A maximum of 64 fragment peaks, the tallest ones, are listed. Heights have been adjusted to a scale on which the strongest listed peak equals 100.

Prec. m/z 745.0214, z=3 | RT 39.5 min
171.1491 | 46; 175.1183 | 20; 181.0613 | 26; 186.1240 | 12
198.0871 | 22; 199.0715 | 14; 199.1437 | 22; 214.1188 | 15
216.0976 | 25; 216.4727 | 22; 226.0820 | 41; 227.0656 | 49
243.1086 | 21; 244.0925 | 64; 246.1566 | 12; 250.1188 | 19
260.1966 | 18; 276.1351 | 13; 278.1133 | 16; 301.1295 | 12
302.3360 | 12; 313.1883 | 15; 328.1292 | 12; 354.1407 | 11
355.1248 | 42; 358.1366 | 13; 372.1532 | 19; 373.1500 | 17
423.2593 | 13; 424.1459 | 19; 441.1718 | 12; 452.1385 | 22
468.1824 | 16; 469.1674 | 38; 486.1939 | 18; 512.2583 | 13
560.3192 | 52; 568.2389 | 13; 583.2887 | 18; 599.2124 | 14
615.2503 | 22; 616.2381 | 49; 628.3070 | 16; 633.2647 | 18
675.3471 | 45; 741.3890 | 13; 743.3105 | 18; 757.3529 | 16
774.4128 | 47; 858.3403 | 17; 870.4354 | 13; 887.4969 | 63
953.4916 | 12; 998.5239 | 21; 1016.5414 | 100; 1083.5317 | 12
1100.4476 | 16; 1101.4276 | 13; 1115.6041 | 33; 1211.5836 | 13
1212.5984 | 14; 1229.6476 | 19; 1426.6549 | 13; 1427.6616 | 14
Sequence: QDQNFQDQNVELVDHYIK (confidence 99%)
Modifications: none; Elemental formula: C97H145N27O34; Calculated mass: 2232.0447 Da; Intensity explained: 65%; Backbone bonds with an ion: 13 of 17; Taxon: Giardia duodenalis; Precursor neutral mass: 2232.042 Da; Residues whose order the peaks leave open: Q1-D2, Q6-Q8, I17-K18
Annotated peaks:
int. NV-CO: 186.12
int. NV: 214.12
a2: 216.10
b2-H2O: 226.08
b2-NH3: 227.07
int. QN: 243.11
b2: 244.09
y2: 260.20
int. FQ: 276.14
int. HY: 301.13
b3-H2O: 354.14
b3-NH3: 355.12
int. DQN: 358.14
b3: 372.15
y3: 423.26
b4-H2O: 468.18
b4-NH3: 469.17
b4: 486.19
y4: 560.32
b5-H2O: 615.25
b5-NH3: 616.24
b5: 633.26
y5: 675.35
b6-H2O: 743.31
y6: 774.41
b7-H2O: 858.34
y7: 887.50
y8-H2O: 998.52
y8: 1016.54
b9-H2O: 1100.45
b9-NH3: 1101.43
y9: 1115.60
y10: 1229.65

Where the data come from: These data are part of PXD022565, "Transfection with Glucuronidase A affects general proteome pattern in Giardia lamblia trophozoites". The specimen is from Giardia duodenalis assemblage B. The study tests how stable transfection with a plasmid expressing a foreign gene (E. coli glucuronidase A, GusA, with a puromycin resistance marker) changes the whole proteome of Giardia lamblia WBC6 trophozoites. Untransfected and GusA-transfected trophozoites were compared by label-free shotgun proteomics with three biological replicates each and three repeat injections. Sample details: strain: WBC6; material: trophozoites; genotype: wild type (untransfected); medium: modified TYI-S-33. Proteolysis was carried out with trypsin. Which instrument and fragmentation? Q Exactive HF and HCD.